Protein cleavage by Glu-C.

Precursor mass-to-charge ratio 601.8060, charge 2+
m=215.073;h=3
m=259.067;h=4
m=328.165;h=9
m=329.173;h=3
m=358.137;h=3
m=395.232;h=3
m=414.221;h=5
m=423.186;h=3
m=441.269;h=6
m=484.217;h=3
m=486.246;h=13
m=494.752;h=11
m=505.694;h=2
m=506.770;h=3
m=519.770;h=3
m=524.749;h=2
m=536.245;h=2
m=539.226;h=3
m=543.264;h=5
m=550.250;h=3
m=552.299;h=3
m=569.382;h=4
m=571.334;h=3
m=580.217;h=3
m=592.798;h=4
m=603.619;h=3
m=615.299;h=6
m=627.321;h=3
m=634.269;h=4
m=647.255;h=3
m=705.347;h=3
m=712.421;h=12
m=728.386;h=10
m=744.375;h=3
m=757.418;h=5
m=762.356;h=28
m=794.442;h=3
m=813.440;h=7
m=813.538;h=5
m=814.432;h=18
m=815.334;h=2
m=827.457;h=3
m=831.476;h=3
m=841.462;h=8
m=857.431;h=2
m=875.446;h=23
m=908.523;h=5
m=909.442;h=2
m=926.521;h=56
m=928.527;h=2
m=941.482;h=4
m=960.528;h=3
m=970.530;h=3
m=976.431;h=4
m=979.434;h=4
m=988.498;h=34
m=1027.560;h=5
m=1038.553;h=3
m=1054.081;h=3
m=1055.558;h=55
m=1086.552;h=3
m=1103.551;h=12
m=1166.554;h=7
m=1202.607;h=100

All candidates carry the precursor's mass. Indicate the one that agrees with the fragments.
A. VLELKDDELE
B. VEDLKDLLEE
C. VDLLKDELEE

Best fit: C

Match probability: 99%
Matched peaks: 634.269: y5, 762.356: y6, 875.446: y7, 1103.551: y9, 441.269: b4, 813.440: b7, 926.521: b8, 1055.558: b9, 857.431: y7-H2O, 486.246: y8-NH3++, 543.264: y9-H2O++, 908.523: b8-H2O, 1038.553: b9-NH3, 519.770: b9-NH3++, 592.798: precursor-H2O++